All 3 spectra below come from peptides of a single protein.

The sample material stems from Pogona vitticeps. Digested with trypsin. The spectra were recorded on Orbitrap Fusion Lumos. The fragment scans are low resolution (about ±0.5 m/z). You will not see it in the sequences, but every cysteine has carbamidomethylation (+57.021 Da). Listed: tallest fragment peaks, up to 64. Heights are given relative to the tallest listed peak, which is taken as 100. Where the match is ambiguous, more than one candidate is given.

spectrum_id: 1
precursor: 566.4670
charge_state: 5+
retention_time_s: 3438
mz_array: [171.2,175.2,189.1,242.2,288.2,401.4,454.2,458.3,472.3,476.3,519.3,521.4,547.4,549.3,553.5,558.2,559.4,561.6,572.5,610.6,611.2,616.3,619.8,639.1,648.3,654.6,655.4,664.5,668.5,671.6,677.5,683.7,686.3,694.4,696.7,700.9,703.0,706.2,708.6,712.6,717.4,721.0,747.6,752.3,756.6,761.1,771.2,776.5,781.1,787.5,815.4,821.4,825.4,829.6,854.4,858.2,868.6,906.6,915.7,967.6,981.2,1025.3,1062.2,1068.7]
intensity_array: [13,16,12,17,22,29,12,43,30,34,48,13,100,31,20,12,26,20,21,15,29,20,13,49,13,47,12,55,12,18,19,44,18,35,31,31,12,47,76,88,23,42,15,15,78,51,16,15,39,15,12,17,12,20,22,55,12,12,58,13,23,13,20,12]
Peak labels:
175.2,y1 +R
401.4,y3 +LL
472.3,y4 +A
559.4,y5 +S
706.2,y6 +F
821.4,y7 +D
610.6,y10++ +REL
639.1,y11++ +G
696.7,y12++ +D
761.1,y13++ +E
829.6,y14++ +H
553.5,y14+++
858.2,y15++ +G
572.5,y15+++
915.7,y16++ +D
981.2,y17++ +M
683.7,y18+++ +S
712.6,y19+++ +S
476.3,b4
547.4,b5 +A
694.4,b6 +F
868.6,b8 +SS
1062.2,b19++
708.6,b19+++
454.2,y4-H2O
288.2,y2 or b2
654.6,y17+++ or b12++
Rank 1: RMTSAFSSMDGHEDGRELDFSALLR
Certainty: 99%

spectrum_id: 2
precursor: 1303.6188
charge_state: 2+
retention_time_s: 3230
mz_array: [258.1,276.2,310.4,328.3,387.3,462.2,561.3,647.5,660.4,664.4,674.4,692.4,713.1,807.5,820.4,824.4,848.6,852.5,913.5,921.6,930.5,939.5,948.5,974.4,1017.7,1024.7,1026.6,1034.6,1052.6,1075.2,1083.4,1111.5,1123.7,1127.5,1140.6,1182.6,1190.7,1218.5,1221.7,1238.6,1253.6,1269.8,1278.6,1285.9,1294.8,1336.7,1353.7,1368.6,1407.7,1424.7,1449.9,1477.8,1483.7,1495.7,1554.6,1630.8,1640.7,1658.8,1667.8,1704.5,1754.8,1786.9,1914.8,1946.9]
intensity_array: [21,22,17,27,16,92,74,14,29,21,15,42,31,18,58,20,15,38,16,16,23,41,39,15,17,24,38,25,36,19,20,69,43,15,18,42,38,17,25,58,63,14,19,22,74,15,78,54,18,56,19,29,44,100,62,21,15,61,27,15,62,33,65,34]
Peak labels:
276.2,y2 +EK
462.2,y4 +GE
561.3,y5 +V
660.4,y6 +V
820.4,y7 +C
948.5,y8 +Q
1111.5,y9 +Y
1182.6,y10 +A
1253.6,y11 +A
1368.6,y12 +D
1483.7,y13 +D
1554.6,y14 +A
1667.8,y15 +L
1754.8,y16 +S
1914.8,y17 +C
1026.6,y18++ +H
1083.4,y19++ +N
1190.7,y21++ +TI
328.3,b3 +ILT
692.4,b6 +INH
852.5,b7 +C
939.5,b8 +S
1052.6,b9 +L
1123.7,b10 +A
1238.6,b11 +D
1353.7,b12 +D
1424.7,b13 +A
713.1,b13++
1495.7,b14 +A
1658.8,b15 +Y
1786.9,b16 +Q
1946.9,b17 +C
258.1,y2-H2O
387.3,y3-H2O
930.5,y8-H2O
1017.7,y18-H2O++
310.4,b3-H2O
674.4,b6-H2O
921.6,b8-H2O
1034.6,b9-H2O
1221.7,b11-NH3
1336.7,b12-NH3
1407.7,b13-NH3
1477.8,b14-H2O
1640.7,b15-H2O
664.4,a6
824.4,a7
1024.7,a9
1294.8,prec-H2O++
Rank 1: ILTINHCSLADDAAYQCVVGEEK
Certainty: 99%

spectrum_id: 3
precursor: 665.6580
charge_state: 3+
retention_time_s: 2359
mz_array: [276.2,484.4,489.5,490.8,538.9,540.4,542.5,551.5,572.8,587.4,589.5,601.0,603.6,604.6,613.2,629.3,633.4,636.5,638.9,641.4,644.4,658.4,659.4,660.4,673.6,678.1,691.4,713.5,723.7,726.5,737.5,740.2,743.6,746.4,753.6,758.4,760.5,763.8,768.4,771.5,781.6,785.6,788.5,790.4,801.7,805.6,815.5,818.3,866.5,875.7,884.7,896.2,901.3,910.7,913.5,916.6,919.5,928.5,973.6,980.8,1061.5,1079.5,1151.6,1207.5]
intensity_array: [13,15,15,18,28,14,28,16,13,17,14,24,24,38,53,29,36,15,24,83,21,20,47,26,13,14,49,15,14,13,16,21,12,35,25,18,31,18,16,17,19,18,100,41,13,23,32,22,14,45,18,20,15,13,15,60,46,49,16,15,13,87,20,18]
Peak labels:
489.5,y4
691.4,y6 +SD
790.4,y7 +V
919.5,y8 +E
1079.5,y9 +C
540.4,y9++
1207.5,y10 +K
604.6,y10++
678.1,y11++ +F
884.7,y15++
542.5,b5
641.4,b6 +V
788.5,b7 +F
916.6,b8 +K
538.9,b9++ +C
603.6,b10++ +E
875.7,b15++
587.4,y5-NH3
1061.5,y9-H2O
771.5,b7-NH3
866.5,b15-H2O++
760.5,a7
Rank 1: ARDQAVFKCEVSDENVK
Certainty: 99%

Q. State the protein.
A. Myosin-binding protein C, cardiac-type (MYBPC3, A0ABM5F9V1).

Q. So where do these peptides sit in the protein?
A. RMTSAFSSMDGHEDGRELDFSALLR (289-313), ILTINHCSLADDAAYQCVVGEEK (435-457), ARDQAVFKCEVSDENVK (573-589).

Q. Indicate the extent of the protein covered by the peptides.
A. The protein has 1289 residues and they cover 65 of them (5%).